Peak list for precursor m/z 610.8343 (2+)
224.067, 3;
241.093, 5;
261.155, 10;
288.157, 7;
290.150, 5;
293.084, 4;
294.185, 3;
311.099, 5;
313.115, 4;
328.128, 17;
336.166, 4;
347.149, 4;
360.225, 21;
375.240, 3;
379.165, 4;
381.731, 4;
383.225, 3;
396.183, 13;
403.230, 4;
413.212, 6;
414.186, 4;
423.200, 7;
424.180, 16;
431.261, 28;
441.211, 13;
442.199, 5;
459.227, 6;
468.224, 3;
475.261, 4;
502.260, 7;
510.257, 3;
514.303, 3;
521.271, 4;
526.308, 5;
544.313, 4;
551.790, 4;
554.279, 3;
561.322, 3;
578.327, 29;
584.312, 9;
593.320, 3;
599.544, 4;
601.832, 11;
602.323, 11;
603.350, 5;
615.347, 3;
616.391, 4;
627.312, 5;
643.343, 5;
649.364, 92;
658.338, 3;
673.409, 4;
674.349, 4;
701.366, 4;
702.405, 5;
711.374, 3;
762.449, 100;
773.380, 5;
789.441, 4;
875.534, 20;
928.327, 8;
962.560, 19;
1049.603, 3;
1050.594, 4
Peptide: NGSSIIAFAVGGK 0.99
Elemental formula: C54H89N15O17
Precursor error: -1.7 ppm
Bond coverage: 9 of 12
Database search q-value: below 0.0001
From protein: Aspartyl aminopeptidase 4 (APE4, P38821)
Species: Saccharomyces cerevisiae
Measured neutral mass: 1219.654 Da
Order not shown by the fragments: N1-G2, G11-K13
Fragment matches: 261.16 (y(3) +GGK); 360.23 (y(4) +V); 431.26 (y(5) +A); 578.33 (y(6) +F); 649.36 (y(7) +A); 762.45 (y(8) +I); 381.73 (y(8)²⁺); 875.53 (y(9) +I); 962.56 (y(10) +S); 1049.60 (y(11) +S); 459.23 (b(5)); 643.34 (b(7) +IA); 241.09 (b(3)-H2O); 328.13 (b(4)-H2O); 441.21 (b(5)-H2O); 442.20 (b(5)-NH3); 773.38 (b(8)-NH3); 615.35 (a(7)); 601.83 (prec-H2O²⁺); 602.32 (prec-NH3²⁺); 288.16 (int(SSI)); 290.15 (int(AFA))

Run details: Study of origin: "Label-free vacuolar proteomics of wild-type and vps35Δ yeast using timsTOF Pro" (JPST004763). Sample: Saccharomyces cerevisiae. Digestion: trypsin. Instrument used: timsTOF Pro.